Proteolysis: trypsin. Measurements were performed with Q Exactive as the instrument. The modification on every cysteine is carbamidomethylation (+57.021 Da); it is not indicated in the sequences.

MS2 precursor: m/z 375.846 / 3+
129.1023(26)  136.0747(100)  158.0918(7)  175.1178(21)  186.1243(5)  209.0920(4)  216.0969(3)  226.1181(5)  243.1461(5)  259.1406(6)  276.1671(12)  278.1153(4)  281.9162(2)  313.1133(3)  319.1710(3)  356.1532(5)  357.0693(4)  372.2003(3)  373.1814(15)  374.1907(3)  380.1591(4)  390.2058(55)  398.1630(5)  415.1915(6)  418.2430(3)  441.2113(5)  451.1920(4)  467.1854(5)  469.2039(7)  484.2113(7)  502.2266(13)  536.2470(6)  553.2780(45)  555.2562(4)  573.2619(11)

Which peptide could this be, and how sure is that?
NKGDSAYNTR (confidence 98%)

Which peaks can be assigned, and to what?
136.0747 -> imm Y; 158.0918 -> y1-NH3; 175.1178 -> y1; 186.1243 -> int. KG; 216.0969 -> int. NT; 226.1181 -> b2-NH3; 243.1461 -> b2; 259.1406 -> y2-NH3; 276.1671 -> y2; 278.1153 -> int. YN; 372.2003 -> y3-H2O; 373.1814 -> y3-NH3; 390.2058 -> y3; 398.1630 -> b4-NH3; 415.1915 -> b4; 484.2113 -> b5-H2O; 502.2266 -> b5; 536.2470 -> y4-NH3; 553.2780 -> y4; 555.2562 -> b6-H2O; 573.2619 -> b6